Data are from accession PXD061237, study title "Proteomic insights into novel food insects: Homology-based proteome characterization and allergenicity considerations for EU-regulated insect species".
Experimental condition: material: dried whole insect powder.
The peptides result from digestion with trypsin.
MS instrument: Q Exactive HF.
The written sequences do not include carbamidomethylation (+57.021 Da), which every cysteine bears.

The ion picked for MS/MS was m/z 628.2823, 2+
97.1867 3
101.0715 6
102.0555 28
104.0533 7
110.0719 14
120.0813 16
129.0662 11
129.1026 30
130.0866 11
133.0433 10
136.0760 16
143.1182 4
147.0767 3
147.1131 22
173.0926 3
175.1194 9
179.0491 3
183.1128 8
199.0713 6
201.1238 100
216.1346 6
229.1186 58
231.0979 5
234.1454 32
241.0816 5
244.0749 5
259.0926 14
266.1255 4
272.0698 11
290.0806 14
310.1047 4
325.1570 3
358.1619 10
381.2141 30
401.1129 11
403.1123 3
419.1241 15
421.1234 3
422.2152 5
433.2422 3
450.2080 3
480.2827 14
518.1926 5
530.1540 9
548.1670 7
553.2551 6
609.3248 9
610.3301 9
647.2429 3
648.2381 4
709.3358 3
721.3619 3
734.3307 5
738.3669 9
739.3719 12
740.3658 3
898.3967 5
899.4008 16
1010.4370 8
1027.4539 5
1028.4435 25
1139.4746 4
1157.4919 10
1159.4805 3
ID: VEECEEVFSK
Est. probability: 0.99
PTMs: only the fixed ones | Chemical formula: C53H82N12O21S | Theoretical neutral mass: 1254.5438 Da | Share of listed intensity explained: 65% | Cleavages seen: 8 of 9 | Source protein: Apolipophorins (Q9U943) | Protein positions: 2993-3002
What each peak is: a2+ at 201.1238, b2+ at 229.1186, y2+ at 234.1454, y3+ at 381.2141, y1-H2O+ at 129.1026, imm. E at 102.0555, y1+ at 147.1131, imm. F at 120.0813, int. EEC at 419.1241, int. EC at 290.0806, int. EE at 259.0926, y4+ at 480.2827, int. EEC-H2O at 401.1129, y1-NH3+ at 130.0866, int. EC-H2O at 272.0698, imm. C(cam) at 133.0433, b3+ at 358.1619, y6+ at 738.3669, y5+ at 609.3248, int. EECE at 548.1670, y2-H2O+ at 216.1346, b4+ at 518.1926, int. EE-CO at 231.0979, int. EE-H2O at 241.0816, y7+ at 898.3967